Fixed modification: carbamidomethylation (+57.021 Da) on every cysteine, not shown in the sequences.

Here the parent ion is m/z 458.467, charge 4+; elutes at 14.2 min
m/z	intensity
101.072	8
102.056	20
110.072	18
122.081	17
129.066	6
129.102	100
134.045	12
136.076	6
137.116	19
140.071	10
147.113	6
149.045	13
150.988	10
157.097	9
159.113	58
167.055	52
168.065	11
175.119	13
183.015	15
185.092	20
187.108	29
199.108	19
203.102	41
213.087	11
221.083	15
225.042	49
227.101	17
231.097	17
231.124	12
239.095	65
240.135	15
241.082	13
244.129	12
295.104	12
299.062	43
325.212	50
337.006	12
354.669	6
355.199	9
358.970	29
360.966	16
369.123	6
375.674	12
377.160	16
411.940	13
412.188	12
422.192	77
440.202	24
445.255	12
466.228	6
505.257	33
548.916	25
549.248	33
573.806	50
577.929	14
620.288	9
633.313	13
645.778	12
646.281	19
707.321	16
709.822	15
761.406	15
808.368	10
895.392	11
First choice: VSPEKHEESTSDKKDD (99%)
Modified residues: none
Calculated monoisotopic mass: 1829.8279 Da
Cleavages seen: 10 of 15
Interpreted peaks:
101.072	8	none
102.056	20	imm E
110.072	18	imm H
122.081	17	none
129.066	6	none
129.102	100	none
134.045	12	y1
136.076	6	none
137.116	19	none
140.071	10	none
147.113	6	none
149.045	13	none
150.988	10	none
157.097	9	none
159.113	58	a2
167.055	52	none
168.065	11	none
175.119	13	none
183.015	15	none
185.092	20	none
187.108	29	b2
199.108	19	none
203.102	41	none
213.087	11	none
221.083	15	none
225.042	49	none
227.101	17	none
231.097	17	none
231.124	12	none
239.095	65	none
240.135	15	none
241.082	13	none
244.129	12	y4-H2O++
295.104	12	none
299.062	43	none
325.212	50	none
337.006	12	none
354.669	6	none
355.199	9	internal PEK
358.970	29	none
360.966	16	none
369.123	6	none
375.674	12	none
377.160	16	none
411.940	13	y14++++
412.188	12	y14++++ isotope
422.192	77	none
440.202	24	none
445.255	12	none
466.228	6	none
505.257	33	y4
548.916	25	y14+++
549.248	33	y14+++ isotope
573.806	50	none
577.929	14	y15+++
620.288	9	y5
633.313	13	none
645.778	12	y11++
646.281	19	none
707.321	16	y6
709.822	15	y12++
761.406	15	none
808.368	10	y7
895.392	11	y8

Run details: Sample from Homo sapiens. Sample conditions: material: breast tumour tissue (FFPE) spiked with super-SILAC mix. The experiment used HCD for fragmentation.